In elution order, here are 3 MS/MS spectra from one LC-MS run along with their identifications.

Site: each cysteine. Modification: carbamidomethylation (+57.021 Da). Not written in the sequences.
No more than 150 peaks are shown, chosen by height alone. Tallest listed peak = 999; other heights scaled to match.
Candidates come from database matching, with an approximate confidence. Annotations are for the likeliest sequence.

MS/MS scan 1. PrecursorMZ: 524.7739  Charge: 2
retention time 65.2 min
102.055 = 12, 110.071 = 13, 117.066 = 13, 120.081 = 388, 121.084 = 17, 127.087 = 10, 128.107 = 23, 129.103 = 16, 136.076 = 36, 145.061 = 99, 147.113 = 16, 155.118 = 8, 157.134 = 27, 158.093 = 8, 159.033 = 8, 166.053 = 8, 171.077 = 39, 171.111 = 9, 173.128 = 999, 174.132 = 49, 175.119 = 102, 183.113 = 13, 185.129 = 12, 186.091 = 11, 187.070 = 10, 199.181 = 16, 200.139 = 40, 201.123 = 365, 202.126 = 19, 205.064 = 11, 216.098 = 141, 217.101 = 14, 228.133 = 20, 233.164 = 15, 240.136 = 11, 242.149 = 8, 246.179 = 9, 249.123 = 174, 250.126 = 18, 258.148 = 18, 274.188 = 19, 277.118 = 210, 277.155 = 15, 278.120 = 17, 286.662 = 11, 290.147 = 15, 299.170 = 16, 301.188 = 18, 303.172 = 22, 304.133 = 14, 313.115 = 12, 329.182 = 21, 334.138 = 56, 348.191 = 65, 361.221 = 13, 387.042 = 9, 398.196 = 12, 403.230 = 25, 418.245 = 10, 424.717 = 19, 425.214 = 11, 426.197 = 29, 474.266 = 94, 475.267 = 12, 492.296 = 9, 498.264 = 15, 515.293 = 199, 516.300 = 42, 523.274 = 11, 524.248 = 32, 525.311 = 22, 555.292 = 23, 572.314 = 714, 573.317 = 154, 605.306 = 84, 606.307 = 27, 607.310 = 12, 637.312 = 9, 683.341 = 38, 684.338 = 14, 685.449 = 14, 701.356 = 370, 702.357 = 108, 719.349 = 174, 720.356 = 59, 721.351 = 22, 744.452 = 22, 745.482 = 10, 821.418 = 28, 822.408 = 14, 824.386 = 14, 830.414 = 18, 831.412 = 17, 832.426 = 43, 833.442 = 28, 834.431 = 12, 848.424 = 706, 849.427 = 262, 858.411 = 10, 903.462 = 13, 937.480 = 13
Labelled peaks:
- 102.055: immonium E
- 120.081: immonium F
- 121.084: immonium F M+1
- 158.093: y1-NH3
- 173.128: a2
- 174.132: a2 M+1
- 175.119: y1
- 183.113: b2-H2O
- 187.070: internal EG
- 201.123: b2
- 202.126: b2 M+1
- 249.123: internal FE-CO
- 250.126: internal FE-CO M+1
- 258.148: y5^2+
- 274.188: y2
- 277.118: internal FE
- 278.120: internal FE M+1
- 286.662: y6^2+
- 334.138: internal FEG
- 348.191: b3
- 361.221: y3
- 418.245: y4
- 424.717: y8^2+
- 425.214: y8^2+ M+1
- 498.264: y5-NH3
- 515.293: y5
- 516.300: y5 M+1
- 555.292: y6-NH3
- 572.314: y6
- 573.317: y6 M+1
- 683.341: y7-H2O
- 684.338: y7-H2O M+1
- 701.356: y7
- 702.357: y7 M+1
- 830.414: y8-H2O
- 831.412: y8-H2O M+1
- 848.424: y8
- 849.427: y8 M+1
Assignment: SIFEGPGSVR (almost certain, 99%)
Another precursor seems to contribute: SGALNMALDR/2 at m/z 524.27, with b2 145.061, b3 216.098, y2 290.147, b4 329.182, y3 403.230, y4 474.266, y5 605.306, y6 719.349

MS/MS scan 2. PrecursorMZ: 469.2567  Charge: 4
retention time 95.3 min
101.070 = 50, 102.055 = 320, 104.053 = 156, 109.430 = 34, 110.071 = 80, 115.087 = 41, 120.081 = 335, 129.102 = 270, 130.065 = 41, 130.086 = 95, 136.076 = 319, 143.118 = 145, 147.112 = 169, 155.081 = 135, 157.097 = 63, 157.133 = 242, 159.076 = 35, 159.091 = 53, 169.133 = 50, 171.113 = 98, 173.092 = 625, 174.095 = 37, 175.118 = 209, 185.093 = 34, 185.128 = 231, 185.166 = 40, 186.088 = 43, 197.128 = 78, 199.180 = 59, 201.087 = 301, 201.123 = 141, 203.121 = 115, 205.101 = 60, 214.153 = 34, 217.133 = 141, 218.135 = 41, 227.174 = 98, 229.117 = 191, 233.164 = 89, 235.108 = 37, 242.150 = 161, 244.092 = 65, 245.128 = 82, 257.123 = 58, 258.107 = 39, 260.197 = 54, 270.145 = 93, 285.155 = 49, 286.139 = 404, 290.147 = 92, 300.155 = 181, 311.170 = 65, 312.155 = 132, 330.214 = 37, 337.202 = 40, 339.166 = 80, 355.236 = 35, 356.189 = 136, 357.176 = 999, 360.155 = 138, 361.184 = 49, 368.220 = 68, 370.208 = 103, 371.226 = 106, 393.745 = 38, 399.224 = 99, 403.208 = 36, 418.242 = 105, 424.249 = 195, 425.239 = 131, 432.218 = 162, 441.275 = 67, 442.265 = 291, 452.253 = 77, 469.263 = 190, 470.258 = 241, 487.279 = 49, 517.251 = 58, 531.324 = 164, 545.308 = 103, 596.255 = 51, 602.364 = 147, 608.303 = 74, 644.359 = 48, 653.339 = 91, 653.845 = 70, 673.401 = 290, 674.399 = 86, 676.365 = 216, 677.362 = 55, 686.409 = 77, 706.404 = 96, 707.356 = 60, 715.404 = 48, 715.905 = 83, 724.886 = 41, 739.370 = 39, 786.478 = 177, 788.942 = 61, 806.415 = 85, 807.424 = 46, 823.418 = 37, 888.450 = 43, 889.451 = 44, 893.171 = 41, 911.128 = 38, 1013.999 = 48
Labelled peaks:
- 102.055: immonium E
- 120.081: immonium F
- 173.092: a2
- 174.095: a2 M+1
- 175.118: y1
- 201.087: b2
- 270.145: a3
- 290.147: y2
- 300.155: internal DAL
- 337.202: y6^2+
- 360.155: internal PFD
- 393.745: y7^2+
- 418.242: y3
- 441.275: y8-H2O^2+
- 531.324: y4
- 602.364: y5
- 673.401: y6
- 674.399: y6 M+1
- 706.404: y13-H2O^2+
- 715.404: y13^2+
- 715.905: y13^2+ M+1
- 786.478: y7
- 788.942: y14^2+
Assignment: AEPFDTKDALLAALKDR (almost certain, 99%)

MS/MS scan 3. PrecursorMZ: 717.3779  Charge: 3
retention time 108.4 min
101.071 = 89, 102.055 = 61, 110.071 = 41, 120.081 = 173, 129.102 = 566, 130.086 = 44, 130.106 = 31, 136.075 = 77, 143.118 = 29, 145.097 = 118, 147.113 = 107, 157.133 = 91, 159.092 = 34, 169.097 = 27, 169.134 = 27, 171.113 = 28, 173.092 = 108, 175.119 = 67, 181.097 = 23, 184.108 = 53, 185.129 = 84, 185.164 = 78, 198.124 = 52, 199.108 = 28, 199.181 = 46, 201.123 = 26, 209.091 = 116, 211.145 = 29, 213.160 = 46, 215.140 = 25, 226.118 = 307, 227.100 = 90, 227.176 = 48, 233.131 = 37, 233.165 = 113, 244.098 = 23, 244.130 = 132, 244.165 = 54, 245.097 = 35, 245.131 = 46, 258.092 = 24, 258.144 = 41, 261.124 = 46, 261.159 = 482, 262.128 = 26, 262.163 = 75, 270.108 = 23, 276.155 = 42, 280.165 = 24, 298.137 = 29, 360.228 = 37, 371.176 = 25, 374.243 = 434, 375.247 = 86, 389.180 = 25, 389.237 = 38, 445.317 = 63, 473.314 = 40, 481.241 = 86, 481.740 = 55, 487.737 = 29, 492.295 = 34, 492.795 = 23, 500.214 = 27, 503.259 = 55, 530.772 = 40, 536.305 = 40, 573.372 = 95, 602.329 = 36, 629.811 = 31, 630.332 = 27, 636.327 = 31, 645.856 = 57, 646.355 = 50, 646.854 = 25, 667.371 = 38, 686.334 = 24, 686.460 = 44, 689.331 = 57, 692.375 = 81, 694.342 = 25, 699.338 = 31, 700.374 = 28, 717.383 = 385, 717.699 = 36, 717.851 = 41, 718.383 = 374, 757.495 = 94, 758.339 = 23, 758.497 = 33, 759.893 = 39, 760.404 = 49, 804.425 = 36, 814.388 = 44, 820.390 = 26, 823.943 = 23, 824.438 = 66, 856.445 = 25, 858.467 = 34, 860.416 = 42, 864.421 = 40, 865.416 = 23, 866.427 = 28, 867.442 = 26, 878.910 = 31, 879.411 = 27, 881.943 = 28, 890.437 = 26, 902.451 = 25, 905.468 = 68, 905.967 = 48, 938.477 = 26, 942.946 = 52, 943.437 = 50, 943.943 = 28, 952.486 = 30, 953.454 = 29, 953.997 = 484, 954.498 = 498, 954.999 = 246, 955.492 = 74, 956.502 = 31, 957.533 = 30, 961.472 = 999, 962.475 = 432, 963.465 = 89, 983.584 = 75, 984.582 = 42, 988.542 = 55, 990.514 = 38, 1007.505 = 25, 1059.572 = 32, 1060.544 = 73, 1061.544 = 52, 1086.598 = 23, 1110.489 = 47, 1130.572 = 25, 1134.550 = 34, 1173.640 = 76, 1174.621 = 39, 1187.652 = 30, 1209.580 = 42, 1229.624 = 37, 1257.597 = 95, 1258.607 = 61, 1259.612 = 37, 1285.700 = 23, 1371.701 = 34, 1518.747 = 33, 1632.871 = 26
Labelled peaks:
- 101.071: immonium Q
- 102.055: immonium E
- 120.081: immonium F
- 129.102: y1-H2O
- 130.086: y1-NH3
- 130.106: y1-H2O M+1
- 136.075: immonium Y
- 147.113: y1
- 226.118: b2-H2O
- 227.100: b2-NH3
- 244.130: b2
- 245.131: b2 M+1
- 258.144: y2-H2O
- 276.155: y2
- 374.243: internal LFL
- 375.247: internal LFL M+1
- 389.180: internal PYQ
- 389.237: y3
- 536.305: y4
- 645.856: y10^2+
- 646.355: y10^2+ M+1
- 646.854: y10^2+ M+2
- 823.943: y13^2+
- 860.416: b7
- 905.468: y14^2+
- 905.967: y14^2+ M+1
- 953.997: y15^2+
- 954.498: y15^2+ M+1
- 954.999: y15^2+ M+2
Assignment: DKPYQLDDRLEQLFLEK (highly likely, 90%)

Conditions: Peptides were generated by digestion with trypsin. Which instrument and fragmentation? Orbitrap Exploris 480 and HCD.